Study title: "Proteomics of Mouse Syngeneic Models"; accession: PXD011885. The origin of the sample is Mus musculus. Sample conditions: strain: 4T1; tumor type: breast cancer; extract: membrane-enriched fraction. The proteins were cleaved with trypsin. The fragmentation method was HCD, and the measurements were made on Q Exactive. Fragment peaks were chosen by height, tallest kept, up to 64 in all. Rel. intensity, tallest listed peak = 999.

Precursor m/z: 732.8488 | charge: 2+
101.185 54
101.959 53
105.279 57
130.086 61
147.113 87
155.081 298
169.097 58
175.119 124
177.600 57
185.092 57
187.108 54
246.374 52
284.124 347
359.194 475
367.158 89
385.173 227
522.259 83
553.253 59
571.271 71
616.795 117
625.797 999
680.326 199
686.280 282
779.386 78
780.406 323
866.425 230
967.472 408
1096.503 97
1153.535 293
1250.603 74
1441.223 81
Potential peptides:
#1 VDPGETSVGTYPDK | 99%
PTMs: none
Mass error: +3.4 ppm
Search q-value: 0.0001
From protein: Ankyrin repeat and LEM domain-containing protein 2 (Ankle2, Q6P1H6)
Position in protein: 696-709
Organism: Mus musculus
Precursor neutral mass: 1463.683 Da
Stretches of unproven order: V1-D2, G9-T10, P12-D13
Marked peaks: 625.80 y12^2+, 359.19 y3, 967.47 y9, 284.12 internal PGE, 155.08 internal PG, 1153.54 y11, 866.43 y8, 385.17 internal PGET, 680.33 y6, 616.80 y12-H2O^2+, 1096.50 y10, 147.11 y1, 522.26 y4, 779.39 y7, 1250.60 y12, 571.27 internal PGETSV, 130.09 y1-NH3, 187.11 a2